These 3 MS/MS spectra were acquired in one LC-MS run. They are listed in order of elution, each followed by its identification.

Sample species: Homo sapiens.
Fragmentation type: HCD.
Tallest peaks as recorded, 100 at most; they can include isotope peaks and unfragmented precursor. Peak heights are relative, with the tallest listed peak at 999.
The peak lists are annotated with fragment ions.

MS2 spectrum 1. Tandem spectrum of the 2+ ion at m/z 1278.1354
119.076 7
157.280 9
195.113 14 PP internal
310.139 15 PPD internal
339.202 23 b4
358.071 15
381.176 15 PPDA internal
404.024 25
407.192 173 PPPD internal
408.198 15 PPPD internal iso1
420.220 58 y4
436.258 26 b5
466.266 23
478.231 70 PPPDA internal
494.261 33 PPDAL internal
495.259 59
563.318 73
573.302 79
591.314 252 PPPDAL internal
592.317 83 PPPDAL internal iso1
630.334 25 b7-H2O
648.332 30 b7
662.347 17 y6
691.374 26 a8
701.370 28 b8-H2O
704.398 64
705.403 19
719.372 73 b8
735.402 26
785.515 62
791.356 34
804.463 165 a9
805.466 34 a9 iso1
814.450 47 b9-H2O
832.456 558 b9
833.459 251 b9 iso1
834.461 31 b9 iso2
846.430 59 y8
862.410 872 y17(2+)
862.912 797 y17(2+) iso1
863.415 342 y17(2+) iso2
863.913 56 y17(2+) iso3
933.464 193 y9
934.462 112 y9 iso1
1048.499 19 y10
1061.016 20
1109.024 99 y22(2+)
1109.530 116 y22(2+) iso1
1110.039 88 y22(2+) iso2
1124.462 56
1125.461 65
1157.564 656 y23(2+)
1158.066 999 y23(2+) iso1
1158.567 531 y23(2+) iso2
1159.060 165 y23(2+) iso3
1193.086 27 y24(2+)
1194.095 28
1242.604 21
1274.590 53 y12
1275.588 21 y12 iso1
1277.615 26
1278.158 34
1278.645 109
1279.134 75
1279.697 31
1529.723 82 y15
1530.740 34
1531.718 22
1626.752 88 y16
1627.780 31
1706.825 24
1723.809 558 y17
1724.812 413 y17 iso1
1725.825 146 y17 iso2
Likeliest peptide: LGAPPPDALPPGPTPEDSPSLETGSR [99%]
Mods: none; Backbone bonds with an ion: 15 of 25

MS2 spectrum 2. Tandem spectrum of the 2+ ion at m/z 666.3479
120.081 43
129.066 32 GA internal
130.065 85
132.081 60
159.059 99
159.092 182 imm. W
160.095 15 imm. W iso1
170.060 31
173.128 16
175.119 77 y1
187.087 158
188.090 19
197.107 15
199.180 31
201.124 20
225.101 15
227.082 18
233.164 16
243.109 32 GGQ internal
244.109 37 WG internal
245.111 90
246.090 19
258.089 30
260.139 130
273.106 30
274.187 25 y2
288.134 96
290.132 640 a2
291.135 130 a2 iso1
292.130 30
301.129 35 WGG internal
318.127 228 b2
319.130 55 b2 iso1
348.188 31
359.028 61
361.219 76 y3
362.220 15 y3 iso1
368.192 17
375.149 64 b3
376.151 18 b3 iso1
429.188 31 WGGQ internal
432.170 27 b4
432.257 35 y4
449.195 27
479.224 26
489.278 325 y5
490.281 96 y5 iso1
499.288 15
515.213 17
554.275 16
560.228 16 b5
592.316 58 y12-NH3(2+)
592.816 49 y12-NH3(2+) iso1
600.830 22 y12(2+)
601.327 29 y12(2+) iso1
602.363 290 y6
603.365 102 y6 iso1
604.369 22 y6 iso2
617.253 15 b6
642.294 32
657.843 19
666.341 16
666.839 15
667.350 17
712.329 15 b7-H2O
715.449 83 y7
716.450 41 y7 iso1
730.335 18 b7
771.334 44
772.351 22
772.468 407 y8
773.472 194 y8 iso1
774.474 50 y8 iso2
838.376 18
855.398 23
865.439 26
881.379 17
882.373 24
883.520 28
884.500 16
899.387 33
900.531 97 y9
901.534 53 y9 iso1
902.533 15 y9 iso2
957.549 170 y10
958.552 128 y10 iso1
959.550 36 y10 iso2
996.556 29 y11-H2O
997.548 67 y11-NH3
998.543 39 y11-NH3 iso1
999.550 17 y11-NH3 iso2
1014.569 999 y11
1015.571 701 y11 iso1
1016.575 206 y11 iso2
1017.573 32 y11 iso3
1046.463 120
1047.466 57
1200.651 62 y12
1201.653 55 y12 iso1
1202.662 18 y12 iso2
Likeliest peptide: MWGGQGLLGASVR [99%]
Mods: none; Backbone bonds with an ion: 12 of 12

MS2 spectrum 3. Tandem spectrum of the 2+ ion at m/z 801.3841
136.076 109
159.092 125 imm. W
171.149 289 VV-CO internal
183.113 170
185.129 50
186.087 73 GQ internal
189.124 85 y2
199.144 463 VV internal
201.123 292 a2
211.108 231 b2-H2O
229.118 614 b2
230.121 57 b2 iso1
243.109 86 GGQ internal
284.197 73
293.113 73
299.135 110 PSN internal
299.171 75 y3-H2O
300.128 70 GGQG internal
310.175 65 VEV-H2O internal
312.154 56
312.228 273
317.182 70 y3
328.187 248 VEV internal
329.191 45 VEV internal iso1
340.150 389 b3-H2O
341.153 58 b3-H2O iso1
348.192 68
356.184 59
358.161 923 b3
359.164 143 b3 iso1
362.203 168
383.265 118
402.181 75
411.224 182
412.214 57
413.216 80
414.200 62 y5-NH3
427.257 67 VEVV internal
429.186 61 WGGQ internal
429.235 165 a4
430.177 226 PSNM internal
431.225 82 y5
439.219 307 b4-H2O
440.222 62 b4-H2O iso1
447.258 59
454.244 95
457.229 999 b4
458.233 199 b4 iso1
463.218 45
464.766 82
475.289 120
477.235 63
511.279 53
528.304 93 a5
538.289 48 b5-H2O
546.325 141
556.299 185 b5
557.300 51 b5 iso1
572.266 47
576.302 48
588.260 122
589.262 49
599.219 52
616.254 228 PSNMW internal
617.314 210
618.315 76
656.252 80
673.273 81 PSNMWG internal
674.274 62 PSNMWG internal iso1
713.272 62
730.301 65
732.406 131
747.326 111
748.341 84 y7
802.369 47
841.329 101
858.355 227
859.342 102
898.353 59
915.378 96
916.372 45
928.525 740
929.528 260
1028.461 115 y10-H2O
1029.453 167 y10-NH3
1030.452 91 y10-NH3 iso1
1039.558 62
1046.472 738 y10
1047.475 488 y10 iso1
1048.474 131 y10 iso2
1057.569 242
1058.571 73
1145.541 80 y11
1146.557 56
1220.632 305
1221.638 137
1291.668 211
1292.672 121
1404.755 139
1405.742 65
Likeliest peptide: EVEVVPSNMWGGQGL [99%]
Mods: none; Backbone bonds with an ion: 8 of 14